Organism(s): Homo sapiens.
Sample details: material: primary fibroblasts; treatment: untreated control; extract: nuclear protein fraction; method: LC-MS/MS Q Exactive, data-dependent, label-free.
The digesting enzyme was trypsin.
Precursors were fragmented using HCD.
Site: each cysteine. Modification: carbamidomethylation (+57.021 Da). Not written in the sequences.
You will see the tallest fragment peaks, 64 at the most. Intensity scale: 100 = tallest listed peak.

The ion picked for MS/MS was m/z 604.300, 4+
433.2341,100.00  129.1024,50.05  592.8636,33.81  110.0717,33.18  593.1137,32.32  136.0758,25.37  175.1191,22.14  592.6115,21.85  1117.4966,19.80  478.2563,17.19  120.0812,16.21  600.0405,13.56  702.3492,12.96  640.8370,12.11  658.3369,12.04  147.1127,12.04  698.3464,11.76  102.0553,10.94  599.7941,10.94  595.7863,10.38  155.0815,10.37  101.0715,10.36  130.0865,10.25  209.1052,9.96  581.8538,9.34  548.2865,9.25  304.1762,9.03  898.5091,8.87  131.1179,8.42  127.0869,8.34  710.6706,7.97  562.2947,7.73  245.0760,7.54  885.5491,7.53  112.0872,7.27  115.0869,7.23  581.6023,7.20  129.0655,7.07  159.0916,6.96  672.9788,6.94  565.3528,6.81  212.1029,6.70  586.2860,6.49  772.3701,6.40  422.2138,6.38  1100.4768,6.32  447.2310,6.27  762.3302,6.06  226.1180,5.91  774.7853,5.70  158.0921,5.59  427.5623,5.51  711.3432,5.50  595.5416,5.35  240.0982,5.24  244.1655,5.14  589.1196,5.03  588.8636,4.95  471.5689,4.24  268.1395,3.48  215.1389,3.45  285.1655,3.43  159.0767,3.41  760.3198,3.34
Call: QRLMENTEDWRPRPGTGQSR
Probability correct: 0.99
Also possible: -
Chemical formula: C99H160N36O33S | Theoretical neutral mass: 2413.1669 Da | Explained intensity: 47% | Backbone bonds with an ion: 11 of 19 | Organism: Homo sapiens | Measured neutral mass: 2413.171 Da | Order not shown by the fragments: Q1-R2, M4-E5, T7-E8, W10-R11, P12-R13, P14-G15, G17-S19
Peaks accounted for:
a1: 101.0715
imm E: 102.0553
imm R-17: 112.0872
int(PG-28): 127.0869
int(PG): 155.0815
y1-17: 158.0921
int(GT): 159.0767
imm W: 159.0916
y1: 175.1191
int(ED): 245.0760
b2-17: 268.1395
b2: 285.1655
y11(3+): 433.2341
y4: 447.2310
y12(3+): 471.5689
y9(2+): 478.2563
y5: 548.2865
y15(3+): 586.2860
p-18(4+): 599.7941
p-17(4+): 600.0405
y11-17(2+): 640.8370
b5: 658.3369
y17(3+): 672.9788
y12-17(2+): 698.3464
y7: 702.3492
y18(3+): 710.6706
b6: 772.3701
b9-17: 1100.4768
b9: 1117.4966